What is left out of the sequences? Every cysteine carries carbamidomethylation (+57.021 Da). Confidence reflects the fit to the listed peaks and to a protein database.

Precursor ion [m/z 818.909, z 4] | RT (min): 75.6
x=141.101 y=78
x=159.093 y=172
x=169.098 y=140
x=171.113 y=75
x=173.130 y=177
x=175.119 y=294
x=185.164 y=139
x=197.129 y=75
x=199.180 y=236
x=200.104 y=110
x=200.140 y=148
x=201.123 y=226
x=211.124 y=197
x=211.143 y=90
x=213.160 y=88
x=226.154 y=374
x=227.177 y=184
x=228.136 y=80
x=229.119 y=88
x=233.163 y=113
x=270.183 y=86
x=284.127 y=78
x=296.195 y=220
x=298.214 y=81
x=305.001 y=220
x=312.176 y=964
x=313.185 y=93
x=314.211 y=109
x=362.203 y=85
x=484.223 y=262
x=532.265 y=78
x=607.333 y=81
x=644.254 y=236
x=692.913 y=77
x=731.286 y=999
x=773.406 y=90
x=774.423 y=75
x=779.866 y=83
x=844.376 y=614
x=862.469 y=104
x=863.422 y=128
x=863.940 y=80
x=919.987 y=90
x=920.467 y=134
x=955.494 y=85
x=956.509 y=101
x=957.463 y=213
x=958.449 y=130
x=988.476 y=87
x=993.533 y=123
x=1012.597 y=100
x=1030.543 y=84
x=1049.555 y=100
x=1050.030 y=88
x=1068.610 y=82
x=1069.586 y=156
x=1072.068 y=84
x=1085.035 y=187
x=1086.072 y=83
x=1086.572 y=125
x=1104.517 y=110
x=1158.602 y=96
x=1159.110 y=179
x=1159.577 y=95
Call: LLSYPKPVVMACTGHAIAMGAFLLSCGDHR
Est. probability: 90%
Formula: C144H230N40O39S4
Calculated mass: 3271.6127 Da
Share of listed intensity explained: 58%
Cleavages seen: 13 of 29
From protein: Probable enoyl-CoA hydratase EchA3 (Enoyl hydrase) (Unsaturated acyl-CoA hydratase) (Crotonase) (echA3, I6Y8B5)
Protein positions: 89-118
Observed mass: 3271.607 Da
Order not fixed by the main ion series: Y4-I17, M19-G20, G27-D28
Ion assignments:
internal LS-CO 173.130
y(1) 175.119
internal PV 197.129
a(2) 199.180
internal LS 201.123
internal PK 226.154
b(2) 227.177
b(3)-H2O 296.195
y(2) 312.176
b(3) 314.211
y(4) 484.223
y(5) 644.254
y(6) 731.286
y(7) 844.376
b(17)++ 919.987
b(18)++ 955.494
y(8) 957.463
b(20)++ 1049.555
b(21)++ 1085.035
y(9) 1104.517
b(22)++ 1158.602
b(22)++ iso1 1159.110

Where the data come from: Species sampled: Mycobacterium tuberculosis. Protease for the digest: trypsin. Acquired on Q Exactive.